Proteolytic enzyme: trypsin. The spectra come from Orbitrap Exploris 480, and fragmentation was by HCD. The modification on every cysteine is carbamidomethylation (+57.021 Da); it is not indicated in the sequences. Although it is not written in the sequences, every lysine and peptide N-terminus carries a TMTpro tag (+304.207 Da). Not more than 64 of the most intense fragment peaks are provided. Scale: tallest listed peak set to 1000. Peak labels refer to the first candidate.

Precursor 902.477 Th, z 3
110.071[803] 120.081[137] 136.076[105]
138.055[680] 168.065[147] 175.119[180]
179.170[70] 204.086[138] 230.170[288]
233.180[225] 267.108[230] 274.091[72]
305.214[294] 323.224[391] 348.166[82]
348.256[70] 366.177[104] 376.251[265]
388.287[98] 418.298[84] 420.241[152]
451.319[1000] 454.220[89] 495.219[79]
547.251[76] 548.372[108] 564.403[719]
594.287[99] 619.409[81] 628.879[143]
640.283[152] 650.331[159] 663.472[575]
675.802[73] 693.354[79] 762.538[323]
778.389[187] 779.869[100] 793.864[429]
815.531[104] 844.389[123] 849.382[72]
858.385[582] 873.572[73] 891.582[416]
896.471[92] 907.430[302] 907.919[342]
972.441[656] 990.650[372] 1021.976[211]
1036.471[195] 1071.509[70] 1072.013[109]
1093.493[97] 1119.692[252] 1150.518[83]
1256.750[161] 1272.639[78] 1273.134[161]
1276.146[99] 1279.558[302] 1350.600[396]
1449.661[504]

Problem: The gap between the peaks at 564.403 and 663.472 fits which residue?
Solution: Subtraction gives 99.069, which matches the residue mass of valine (V) (99.068).

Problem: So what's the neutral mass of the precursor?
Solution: 2704.409 Da, which is the difference m/z − 1.00728 multiplied by 3.

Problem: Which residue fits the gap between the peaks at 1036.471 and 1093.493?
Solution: Observed difference: 57.022. Matching residue: glycine (G). Residue mass: 57.021.

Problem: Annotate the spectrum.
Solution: y1 = 451.319, y2 = 564.403, y3 = 663.472, y4 = 762.538, y5 = 891.582, y6 = 990.650, y7 = 1119.692, y8 = 1256.750, y8²⁺ = 628.879, b1 = 420.241, b3 = 650.331, b4 = 778.389, b5 = 907.430, b6 = 1036.471, b7 = 1093.493, b8 = 1150.518, b9 = 1279.558, b10 = 1350.600, b11 = 1449.661, b12²⁺ = 793.864, b13²⁺ = 858.385, b14²⁺ = 907.919, b15²⁺ = 972.441, b16²⁺ = 1021.976, b17²⁺ = 1071.509, y5-H2O = 873.572, b13-H2O²⁺ = 849.382, parent-H2O³⁺ = 896.471, int. HE = 267.108, int. VHE-H2O = 348.166, int. VHE = 366.177, int. HEVE = 495.219, imm H = 110.071, cleaved tag = 305.214, b17²⁺ M+1 = 1072.013

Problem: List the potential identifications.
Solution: N[+0.9840]TEQEEGGEAVHEVEVVIK 99%

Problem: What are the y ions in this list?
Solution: y1, y2, y3, y4, y5, y6, y7 and y8.